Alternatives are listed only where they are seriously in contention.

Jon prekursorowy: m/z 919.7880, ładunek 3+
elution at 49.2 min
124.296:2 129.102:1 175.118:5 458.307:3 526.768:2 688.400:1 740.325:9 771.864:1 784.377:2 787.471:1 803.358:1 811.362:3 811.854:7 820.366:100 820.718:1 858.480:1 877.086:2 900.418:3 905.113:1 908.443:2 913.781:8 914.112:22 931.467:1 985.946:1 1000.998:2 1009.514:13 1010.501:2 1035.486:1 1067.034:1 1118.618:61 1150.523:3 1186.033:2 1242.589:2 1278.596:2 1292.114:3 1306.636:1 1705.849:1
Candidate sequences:
1) KGYFEDRRPSANCDPYAVTEAIVR, 90%
Formula: C120H185N35O38S; Calculated mass: 2756.3340 Da; Explained intensity: 93%; Backbone bonds with an ion: 12 of 23; Observed mass: 2756.342 Da; Order not shown by the fragments: G2-E5, P9-D14, P15-A17, T19-E20
Assignments: [(175.118, "y1"), (458.307, "y4"), (688.400, "y6"), (787.471, "y7"), (1118.618, "y10"), (1705.849, "y16"), (931.467, "y17++"), (1009.514, "y18++"), (1067.034, "y19++"), (877.086, "y23+++"), (740.325, "b6"), (526.768, "b8++"), (820.366, "b14++"), (985.946, "b17++"), (1035.486, "b18++"), (1150.523, "b20++"), (1186.033, "b21++"), (1242.589, "b22++"), (1292.114, "b23++"), (1000.998, "y18-NH3++"), (811.362, "b14-H2O++"), (811.854, "b14-NH3++"), (913.781, "p-H2O+++"), (914.112, "p-NH3+++")]

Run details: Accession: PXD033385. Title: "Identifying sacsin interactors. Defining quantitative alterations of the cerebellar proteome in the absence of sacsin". The study covers Homo sapiens and Mus musculus. The sample: strain: C57BL/6; material: cerebellum; genotype: wild type; extract: whole tissue lysate (8 M urea); method: Orbitrap Exploris 480. The sample was digested using trypsin. The experiment used HCD for fragmentation.